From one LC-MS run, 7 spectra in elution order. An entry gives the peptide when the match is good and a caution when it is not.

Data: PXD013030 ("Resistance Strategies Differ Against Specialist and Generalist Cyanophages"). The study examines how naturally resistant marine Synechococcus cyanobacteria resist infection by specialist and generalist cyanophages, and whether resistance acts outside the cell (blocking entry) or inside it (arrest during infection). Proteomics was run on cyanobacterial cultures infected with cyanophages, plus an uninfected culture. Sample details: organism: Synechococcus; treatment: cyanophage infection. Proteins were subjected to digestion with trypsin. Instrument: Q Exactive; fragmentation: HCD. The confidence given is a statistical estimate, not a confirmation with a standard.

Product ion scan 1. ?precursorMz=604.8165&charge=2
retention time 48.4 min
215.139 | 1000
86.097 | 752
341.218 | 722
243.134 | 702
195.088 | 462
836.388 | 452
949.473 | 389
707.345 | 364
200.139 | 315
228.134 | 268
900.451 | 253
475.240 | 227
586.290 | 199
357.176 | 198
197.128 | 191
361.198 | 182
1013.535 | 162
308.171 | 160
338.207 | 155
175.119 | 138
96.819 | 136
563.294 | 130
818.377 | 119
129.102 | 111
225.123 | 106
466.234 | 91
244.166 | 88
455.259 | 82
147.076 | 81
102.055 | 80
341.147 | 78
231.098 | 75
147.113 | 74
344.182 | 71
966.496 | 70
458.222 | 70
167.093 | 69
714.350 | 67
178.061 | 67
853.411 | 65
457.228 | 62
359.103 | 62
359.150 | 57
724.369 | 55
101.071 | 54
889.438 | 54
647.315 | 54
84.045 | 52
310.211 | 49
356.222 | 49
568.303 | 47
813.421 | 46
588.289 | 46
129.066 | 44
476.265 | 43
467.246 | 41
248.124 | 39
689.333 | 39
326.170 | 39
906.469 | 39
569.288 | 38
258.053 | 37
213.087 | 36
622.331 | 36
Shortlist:
- GHISVQPQGER selected as M+1	99%
Fragment ions:
215.139 | 1000 [none]
86.097 | 752 [imm. L/I]
341.218 | 722 [none]
243.134 | 702 [none]
195.088 | 462 [b2]
836.388 | 452 [none]
949.473 | 389 [none]
707.345 | 364 [none]
200.139 | 315 [none]
228.134 | 268 [none]
900.451 | 253 [y8]
475.240 | 227 [none]
586.290 | 199 [y5]
357.176 | 198 [none]
197.128 | 191 [none]
361.198 | 182 [none]
1013.535 | 162 [y9]
308.171 | 160 [b3]
338.207 | 155 [none]
175.119 | 138 [y1]
96.819 | 136 [none]
563.294 | 130 [none]
818.377 | 119 [none]
129.102 | 111 [none]
225.123 | 106 [none]
466.234 | 91 [none]
244.166 | 88 [none]
455.259 | 82 [none]
147.076 | 81 [none]
102.055 | 80 [imm. E]
341.147 | 78 [none]
231.098 | 75 [none]
147.113 | 74 [none]
344.182 | 71 [none]
966.496 | 70 [none]
458.222 | 70 [none]
167.093 | 69 [a2]
714.350 | 67 [y6]
178.061 | 67 [none]
853.411 | 65 [none]
457.228 | 62 [none]
359.103 | 62 [none]
359.150 | 57 [none]
724.369 | 55 [none]
101.071 | 54 [imm. Q]
889.438 | 54 [none]
647.315 | 54 [none]
84.045 | 52 [imm. E-H2O]
310.211 | 49 [none]
356.222 | 49 [none]
568.303 | 47 [none]
813.421 | 46 [y7]
588.289 | 46 [none]
129.066 | 44 [none]
476.265 | 43 [b5-H2O]
467.246 | 41 [none]
248.124 | 39 [none]
689.333 | 39 [none]
326.170 | 39 [none]
906.469 | 39 [none]
569.288 | 38 [none]
258.053 | 37 [none]
213.087 | 36 [none]
622.331 | 36 [b6]

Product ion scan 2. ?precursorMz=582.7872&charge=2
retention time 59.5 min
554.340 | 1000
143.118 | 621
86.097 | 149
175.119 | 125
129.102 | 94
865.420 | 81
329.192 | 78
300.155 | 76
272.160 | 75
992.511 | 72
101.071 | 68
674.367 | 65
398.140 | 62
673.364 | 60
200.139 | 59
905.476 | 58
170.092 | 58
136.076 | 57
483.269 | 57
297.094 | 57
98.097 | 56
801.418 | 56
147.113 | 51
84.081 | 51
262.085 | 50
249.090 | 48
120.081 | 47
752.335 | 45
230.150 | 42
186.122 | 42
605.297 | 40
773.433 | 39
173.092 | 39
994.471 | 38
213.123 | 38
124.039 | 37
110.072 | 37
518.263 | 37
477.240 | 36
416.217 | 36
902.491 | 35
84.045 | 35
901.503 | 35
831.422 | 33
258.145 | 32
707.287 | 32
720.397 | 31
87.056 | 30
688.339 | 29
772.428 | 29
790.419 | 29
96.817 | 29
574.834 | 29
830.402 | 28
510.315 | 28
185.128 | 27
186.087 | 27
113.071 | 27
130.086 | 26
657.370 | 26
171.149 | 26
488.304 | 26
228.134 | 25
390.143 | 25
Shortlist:
- [Carbamidomethyl]-LELM[Oxidation]QSSQR	75%
Fragment ions:
554.340 | 1000 [none]
143.118 | 621 [a1]
86.097 | 149 [imm. L/I]
175.119 | 125 [y1]
129.102 | 94 [none]
865.420 | 81 [y7]
329.192 | 78 [none]
300.155 | 76 [b2]
272.160 | 75 [a2]
992.511 | 72 [none]
101.071 | 68 [imm. Q]
674.367 | 65 [none]
398.140 | 62 [none]
673.364 | 60 [none]
200.139 | 59 [none]
905.476 | 58 [none]
170.092 | 58 [none]
136.076 | 57 [none]
483.269 | 57 [none]
297.094 | 57 [none]
98.097 | 56 [none]
801.418 | 56 [y7-CH4SO]
147.113 | 51 [none]
84.081 | 51 [none]
262.085 | 50 [none]
249.090 | 48 [none]
120.081 | 47 [none]
752.335 | 45 [y6]
230.150 | 42 [none]
186.122 | 42 [none]
605.297 | 40 [y5]
773.433 | 39 [none]
173.092 | 39 [none]
994.471 | 38 [y8]
213.123 | 38 [none]
124.039 | 37 [none]
110.072 | 37 [none]
518.263 | 37 [none]
477.240 | 36 [y4]
416.217 | 36 [none]
902.491 | 35 [none]
84.045 | 35 [imm. E-H2O]
901.503 | 35 [none]
831.422 | 33 [none]
258.145 | 32 [none]
707.287 | 32 [none]
720.397 | 31 [none]
87.056 | 30 [none]
688.339 | 29 [b5]
772.428 | 29 [none]
790.419 | 29 [none]
96.817 | 29 [none]
574.834 | 29 [none]
830.402 | 28 [none]
510.315 | 28 [none]
185.128 | 27 [none]
186.087 | 27 [none]
113.071 | 27 [none]
130.086 | 26 [none]
657.370 | 26 [none]
171.149 | 26 [none]
488.304 | 26 [none]
228.134 | 25 [none]
390.143 | 25 [none]

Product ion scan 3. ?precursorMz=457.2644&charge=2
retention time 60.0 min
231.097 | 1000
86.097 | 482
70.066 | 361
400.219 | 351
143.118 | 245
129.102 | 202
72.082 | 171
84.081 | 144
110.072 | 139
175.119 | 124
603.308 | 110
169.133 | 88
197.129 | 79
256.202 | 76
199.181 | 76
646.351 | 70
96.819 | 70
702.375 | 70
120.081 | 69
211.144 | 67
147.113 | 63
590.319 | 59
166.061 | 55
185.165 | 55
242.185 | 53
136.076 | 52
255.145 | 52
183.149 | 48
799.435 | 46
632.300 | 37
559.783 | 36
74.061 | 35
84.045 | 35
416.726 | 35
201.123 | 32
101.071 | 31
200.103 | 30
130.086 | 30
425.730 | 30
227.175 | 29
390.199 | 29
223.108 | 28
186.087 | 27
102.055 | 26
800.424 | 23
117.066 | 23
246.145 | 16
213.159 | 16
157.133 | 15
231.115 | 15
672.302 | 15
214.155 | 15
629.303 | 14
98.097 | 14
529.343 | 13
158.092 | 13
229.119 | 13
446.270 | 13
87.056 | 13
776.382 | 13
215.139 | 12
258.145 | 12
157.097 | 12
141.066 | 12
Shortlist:
- IPVNVNEK selected as M+1	98%
Fragment ions:
231.097 | 1000 [none]
86.097 | 482 [imm. L/I]
70.066 | 361 [imm. P]
400.219 | 351 [y7^2]
143.118 | 245 [none]
129.102 | 202 [y1-H2O]
72.082 | 171 [imm. V]
84.081 | 144 [imm. K-NH3]
110.072 | 139 [none]
175.119 | 124 [none]
603.308 | 110 [y5]
169.133 | 88 [none]
197.129 | 79 [none]
256.202 | 76 [none]
199.181 | 76 [none]
646.351 | 70 [none]
96.819 | 70 [none]
702.375 | 70 [y6]
120.081 | 69 [none]
211.144 | 67 [b2]
147.113 | 63 [y1]
590.319 | 59 [none]
166.061 | 55 [none]
185.165 | 55 [none]
242.185 | 53 [none]
136.076 | 52 [none]
255.145 | 52 [none]
183.149 | 48 [a2]
799.435 | 46 [y7]
632.300 | 37 [none]
559.783 | 36 [none]
74.061 | 35 [none]
84.045 | 35 [imm. E-H2O]
416.726 | 35 [none]
201.123 | 32 [none]
101.071 | 31 [none]
200.103 | 30 [none]
130.086 | 30 [y1-NH3]
425.730 | 30 [none]
227.175 | 29 [none]
390.199 | 29 [y3]
223.108 | 28 [none]
186.087 | 27 [none]
102.055 | 26 [imm. E]
800.424 | 23 [none]
117.066 | 23 [none]
246.145 | 16 [none]
213.159 | 16 [none]
157.133 | 15 [none]
231.115 | 15 [none]
672.302 | 15 [none]
214.155 | 15 [none]
629.303 | 14 [none]
98.097 | 14 [none]
529.343 | 13 [none]
158.092 | 13 [none]
229.119 | 13 [none]
446.270 | 13 [none]
87.056 | 13 [imm. N]
776.382 | 13 [none]
215.139 | 12 [none]
258.145 | 12 [y2-H2O]
157.097 | 12 [none]
141.066 | 12 [none]

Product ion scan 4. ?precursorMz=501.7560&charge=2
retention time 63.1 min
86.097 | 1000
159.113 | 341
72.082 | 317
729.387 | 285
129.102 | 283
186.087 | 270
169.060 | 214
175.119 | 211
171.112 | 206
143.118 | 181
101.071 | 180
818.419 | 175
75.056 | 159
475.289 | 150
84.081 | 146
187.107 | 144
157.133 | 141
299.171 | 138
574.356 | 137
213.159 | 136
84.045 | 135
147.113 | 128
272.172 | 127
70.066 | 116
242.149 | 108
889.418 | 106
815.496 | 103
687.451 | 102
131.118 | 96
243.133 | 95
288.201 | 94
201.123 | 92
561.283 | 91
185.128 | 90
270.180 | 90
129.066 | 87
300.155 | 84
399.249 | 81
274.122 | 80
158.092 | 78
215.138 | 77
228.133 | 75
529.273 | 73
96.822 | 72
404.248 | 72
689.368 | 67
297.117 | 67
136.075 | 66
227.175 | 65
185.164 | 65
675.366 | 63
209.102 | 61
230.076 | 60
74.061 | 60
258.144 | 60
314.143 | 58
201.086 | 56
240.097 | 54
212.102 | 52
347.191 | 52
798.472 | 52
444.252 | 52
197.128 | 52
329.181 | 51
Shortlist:
- IC[Carbamidomethyl]SIQEPR	75%
Fragment ions:
86.097 | 1000 [imm. L/I]
159.113 | 341 [none]
72.082 | 317 [none]
729.387 | 285 [y6]
129.102 | 283 [none]
186.087 | 270 [none]
169.060 | 214 [none]
175.119 | 211 [y1]
171.112 | 206 [none]
143.118 | 181 [none]
101.071 | 180 [imm. Q]
818.419 | 175 [none]
75.056 | 159 [none]
475.289 | 150 [none]
84.081 | 146 [none]
187.107 | 144 [none]
157.133 | 141 [none]
299.171 | 138 [none]
574.356 | 137 [none]
213.159 | 136 [none]
84.045 | 135 [imm. E-H2O]
147.113 | 128 [none]
272.172 | 127 [y2]
70.066 | 116 [imm. P]
242.149 | 108 [none]
889.418 | 106 [y7]
815.496 | 103 [none]
687.451 | 102 [none]
131.118 | 96 [none]
243.133 | 95 [none]
288.201 | 94 [none]
201.123 | 92 [none]
561.283 | 91 [none]
185.128 | 90 [none]
270.180 | 90 [none]
129.066 | 87 [none]
300.155 | 84 [none]
399.249 | 81 [none]
274.122 | 80 [b2]
158.092 | 78 [y1-NH3]
215.138 | 77 [none]
228.133 | 75 [none]
529.273 | 73 [y4]
96.822 | 72 [none]
404.248 | 72 [none]
689.368 | 67 [none]
297.117 | 67 [none]
136.075 | 66 [none]
227.175 | 65 [none]
185.164 | 65 [none]
675.366 | 63 [none]
209.102 | 61 [none]
230.076 | 60 [none]
74.061 | 60 [none]
258.144 | 60 [none]
314.143 | 58 [none]
201.086 | 56 [none]
240.097 | 54 [none]
212.102 | 52 [none]
347.191 | 52 [none]
798.472 | 52 [none]
444.252 | 52 [none]
197.128 | 52 [none]
329.181 | 51 [int. SIQ]

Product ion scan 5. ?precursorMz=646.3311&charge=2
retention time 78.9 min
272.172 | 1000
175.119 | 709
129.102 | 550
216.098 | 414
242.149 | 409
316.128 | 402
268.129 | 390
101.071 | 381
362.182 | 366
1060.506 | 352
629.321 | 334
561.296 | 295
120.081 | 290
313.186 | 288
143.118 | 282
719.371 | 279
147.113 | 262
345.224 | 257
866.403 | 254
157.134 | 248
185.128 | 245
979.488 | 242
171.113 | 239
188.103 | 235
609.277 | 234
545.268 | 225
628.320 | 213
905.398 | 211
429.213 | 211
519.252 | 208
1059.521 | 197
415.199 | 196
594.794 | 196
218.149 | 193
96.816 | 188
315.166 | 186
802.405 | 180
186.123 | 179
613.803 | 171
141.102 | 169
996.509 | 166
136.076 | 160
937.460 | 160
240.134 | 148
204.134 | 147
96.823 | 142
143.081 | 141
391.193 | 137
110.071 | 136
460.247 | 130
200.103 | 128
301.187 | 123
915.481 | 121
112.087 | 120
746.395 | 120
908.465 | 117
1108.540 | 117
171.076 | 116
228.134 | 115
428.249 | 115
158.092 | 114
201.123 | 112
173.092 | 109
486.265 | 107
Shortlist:
- LAQLM[Oxidation]TVQSER	75%
Fragment ions:
272.172 | 1000 [none]
175.119 | 709 [y1]
129.102 | 550 [none]
216.098 | 414 [none]
242.149 | 409 [none]
316.128 | 402 [none]
268.129 | 390 [none]
101.071 | 381 [imm. Q]
362.182 | 366 [none]
1060.506 | 352 [none]
629.321 | 334 [none]
561.296 | 295 [none]
120.081 | 290 [none]
313.186 | 288 [b3]
143.118 | 282 [none]
719.371 | 279 [y6]
147.113 | 262 [none]
345.224 | 257 [none]
866.403 | 254 [y7]
157.134 | 248 [a2]
185.128 | 245 [b2]
979.488 | 242 [y8]
171.113 | 239 [none]
188.103 | 235 [none]
609.277 | 234 [none]
545.268 | 225 [y9-H2O^2]
628.320 | 213 [none]
905.398 | 211 [none]
429.213 | 211 [none]
519.252 | 208 [y4]
1059.521 | 197 [none]
415.199 | 196 [none]
594.794 | 196 [none]
218.149 | 193 [none]
96.816 | 188 [none]
315.166 | 186 [none]
802.405 | 180 [y7-CH4SO]
186.123 | 179 [none]
613.803 | 171 [none]
141.102 | 169 [none]
996.509 | 166 [none]
136.076 | 160 [none]
937.460 | 160 [none]
240.134 | 148 [none]
204.134 | 147 [none]
96.823 | 142 [none]
143.081 | 141 [none]
391.193 | 137 [y3]
110.071 | 136 [none]
460.247 | 130 [none]
200.103 | 128 [none]
301.187 | 123 [none]
915.481 | 121 [none]
112.087 | 120 [imm. R-NH3]
746.395 | 120 [none]
908.465 | 117 [none]
1108.540 | 117 [none]
171.076 | 116 [none]
228.134 | 115 [none]
428.249 | 115 [none]
158.092 | 114 [y1-NH3]
201.123 | 112 [none]
173.092 | 109 [none]
486.265 | 107 [none]

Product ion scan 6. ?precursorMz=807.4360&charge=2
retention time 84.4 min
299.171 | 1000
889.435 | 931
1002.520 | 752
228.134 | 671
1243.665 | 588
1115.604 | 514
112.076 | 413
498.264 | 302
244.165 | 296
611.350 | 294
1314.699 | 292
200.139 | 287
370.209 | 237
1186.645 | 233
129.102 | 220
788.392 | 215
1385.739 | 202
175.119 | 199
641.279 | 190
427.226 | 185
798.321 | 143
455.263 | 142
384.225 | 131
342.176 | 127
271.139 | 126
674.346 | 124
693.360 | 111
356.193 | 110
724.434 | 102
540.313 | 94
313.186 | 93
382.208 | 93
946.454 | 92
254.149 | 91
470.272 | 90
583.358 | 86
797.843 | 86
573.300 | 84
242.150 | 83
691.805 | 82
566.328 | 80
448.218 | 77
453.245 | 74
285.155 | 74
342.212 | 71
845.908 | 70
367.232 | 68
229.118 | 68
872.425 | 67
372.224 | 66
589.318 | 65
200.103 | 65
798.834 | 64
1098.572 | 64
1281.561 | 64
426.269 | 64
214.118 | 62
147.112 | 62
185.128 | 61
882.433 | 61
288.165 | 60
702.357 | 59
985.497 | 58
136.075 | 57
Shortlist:
- VQAAGAGADLISLRDR selected as M+1	50%
Fragment ions:
299.171 | 1000 [b3]
889.435 | 931 [none]
1002.520 | 752 [none]
228.134 | 671 [b2]
1243.665 | 588 [y12]
1115.604 | 514 [y10]
112.076 | 413 [none]
498.264 | 302 [b6]
244.165 | 296 [none]
611.350 | 294 [none]
1314.699 | 292 [y13]
200.139 | 287 [a2]
370.209 | 237 [b4]
1186.645 | 233 [y11]
129.102 | 220 [none]
788.392 | 215 [none]
1385.739 | 202 [y14]
175.119 | 199 [y1]
641.279 | 190 [none]
427.226 | 185 [b5]
798.321 | 143 [none]
455.263 | 142 [none]
384.225 | 131 [none]
342.176 | 127 [none]
271.139 | 126 [int. QAA]
674.346 | 124 [none]
693.360 | 111 [none]
356.193 | 110 [none]
724.434 | 102 [none]
540.313 | 94 [none]
313.186 | 93 [none]
382.208 | 93 [none]
946.454 | 92 [none]
254.149 | 91 [none]
470.272 | 90 [a6]
583.358 | 86 [none]
797.843 | 86 [none]
573.300 | 84 [none]
242.150 | 83 [none]
691.805 | 82 [none]
566.328 | 80 [none]
448.218 | 77 [none]
453.245 | 74 [none]
285.155 | 74 [none]
342.212 | 71 [a4]
845.908 | 70 [none]
367.232 | 68 [none]
229.118 | 68 [int. DL]
872.425 | 67 [none]
372.224 | 66 [none]
589.318 | 65 [none]
200.103 | 65 [int. QA]
798.834 | 64 [none]
1098.572 | 64 [y10-NH3]
1281.561 | 64 [none]
426.269 | 64 [none]
214.118 | 62 [none]
147.112 | 62 [none]
185.128 | 61 [none]
882.433 | 61 [none]
288.165 | 60 [none]
702.357 | 59 [none]
985.497 | 58 [none]
136.075 | 57 [none]

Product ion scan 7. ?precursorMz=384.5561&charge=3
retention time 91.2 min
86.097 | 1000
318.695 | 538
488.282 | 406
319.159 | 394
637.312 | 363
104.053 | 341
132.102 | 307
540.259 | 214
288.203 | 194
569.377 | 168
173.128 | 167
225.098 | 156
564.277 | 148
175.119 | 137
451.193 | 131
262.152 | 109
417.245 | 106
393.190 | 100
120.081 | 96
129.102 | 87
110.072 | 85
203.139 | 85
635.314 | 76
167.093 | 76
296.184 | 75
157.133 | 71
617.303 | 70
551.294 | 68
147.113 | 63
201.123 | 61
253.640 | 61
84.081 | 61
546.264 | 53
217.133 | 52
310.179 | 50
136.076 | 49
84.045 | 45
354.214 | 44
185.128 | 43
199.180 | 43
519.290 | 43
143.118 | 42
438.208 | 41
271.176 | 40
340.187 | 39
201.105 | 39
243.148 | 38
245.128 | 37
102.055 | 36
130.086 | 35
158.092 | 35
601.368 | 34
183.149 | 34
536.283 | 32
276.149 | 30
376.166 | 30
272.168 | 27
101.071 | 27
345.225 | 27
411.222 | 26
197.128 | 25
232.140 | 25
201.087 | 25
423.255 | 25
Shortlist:
- [Carbamidomethyl]-HKDLIAEIR	50%
- HK[Carbamidomethyl]DLIAEIR	10%
- H[Carbamidomethyl]KDLIAEIR	10%
Positional isomers that this scan does not fully resolve.
Fragment ions (first sequence):
86.097 | 1000 [imm. L/I]
318.695 | 538 [none]
488.282 | 406 [y4]
319.159 | 394 [none]
637.312 | 363 [none]
104.053 | 341 [none]
132.102 | 307 [none]
540.259 | 214 [none]
288.203 | 194 [y2]
569.377 | 168 [none]
173.128 | 167 [none]
225.098 | 156 [none]
564.277 | 148 [none]
175.119 | 137 [y1]
451.193 | 131 [none]
262.152 | 109 [none]
417.245 | 106 [y3]
393.190 | 100 [none]
120.081 | 96 [none]
129.102 | 87 [none]
110.072 | 85 [imm. H]
203.139 | 85 [none]
635.314 | 76 [none]
167.093 | 76 [a1]
296.184 | 75 [none]
157.133 | 71 [none]
617.303 | 70 [none]
551.294 | 68 [b4]
147.113 | 63 [none]
201.123 | 61 [none]
253.640 | 61 [none]
84.081 | 61 [imm. K-NH3]
546.264 | 53 [none]
217.133 | 52 [none]
310.179 | 50 [none]
136.076 | 49 [none]
84.045 | 45 [imm. E-H2O]
354.214 | 44 [none]
185.128 | 43 [none]
199.180 | 43 [none]
519.290 | 43 [none]
143.118 | 42 [none]
438.208 | 41 [b3]
271.176 | 40 [y2-NH3]
340.187 | 39 [none]
201.105 | 39 [none]
243.148 | 38 [none]
245.128 | 37 [none]
102.055 | 36 [imm. E]
130.086 | 35 [none]
158.092 | 35 [y1-NH3]
601.368 | 34 [y5]
183.149 | 34 [none]
536.283 | 32 [none]
276.149 | 30 [b4^2]
376.166 | 30 [none]
272.168 | 27 [none]
101.071 | 27 [none]
345.225 | 27 [none]
411.222 | 26 [none]
197.128 | 25 [none]
232.140 | 25 [none]
201.087 | 25 [none]
423.255 | 25 [none]